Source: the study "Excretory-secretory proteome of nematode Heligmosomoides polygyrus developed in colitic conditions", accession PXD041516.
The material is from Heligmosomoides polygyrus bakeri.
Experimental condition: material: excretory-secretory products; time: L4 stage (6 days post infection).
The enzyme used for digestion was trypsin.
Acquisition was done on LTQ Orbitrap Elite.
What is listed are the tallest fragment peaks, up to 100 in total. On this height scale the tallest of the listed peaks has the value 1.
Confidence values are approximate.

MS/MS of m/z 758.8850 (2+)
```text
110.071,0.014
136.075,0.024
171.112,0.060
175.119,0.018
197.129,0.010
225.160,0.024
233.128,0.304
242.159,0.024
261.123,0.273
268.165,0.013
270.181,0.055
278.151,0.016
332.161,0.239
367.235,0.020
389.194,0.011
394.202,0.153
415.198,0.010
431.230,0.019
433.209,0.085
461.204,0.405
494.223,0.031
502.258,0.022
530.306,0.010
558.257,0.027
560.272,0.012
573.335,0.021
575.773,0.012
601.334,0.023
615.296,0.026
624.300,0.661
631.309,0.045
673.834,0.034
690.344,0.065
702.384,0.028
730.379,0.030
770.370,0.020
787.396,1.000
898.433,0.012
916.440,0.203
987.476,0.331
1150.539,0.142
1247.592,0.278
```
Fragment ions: imm(Y) = 136.075, b2 = 171.112, y1 = 175.119, internal-VP = 197.129, internal-PY-CO = 233.128, internal-PY = 261.123, b3 = 270.181, internal-PYA = 332.161, b4 = 367.235, y7²⁺ = 394.202, internal-VPYA = 431.230, internal-PYAE = 461.204, y4 = 494.223, internal-PYAEP = 558.257, y10²⁺ = 575.773, b6 = 601.334, y11-H2O²⁺ = 615.296, y11²⁺ = 624.300, y12²⁺ = 673.834, y6 = 690.344, a7 = 702.384, b7 = 730.379, y7-NH3 = 770.370, y7 = 787.396, y8-H2O = 898.433, y8 = 916.440, y9 = 987.476, y10 = 1150.539, y11 = 1247.592
Leading candidate: LGVPYAEPPVGC[+45.9877]LR
Certainty: 99%
Mods: methylthio (MMTS) blocking on C12
Calculated mass: 1515.7578 Da
Matched intensity: 94%
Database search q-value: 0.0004
Protein: Carboxylic ester hydrolase (ACE-1, F6LW93)
Measured neutral mass: 1515.755 Da
Order not fixed by the main ion series: L1-G2, P9-V10, G11-L13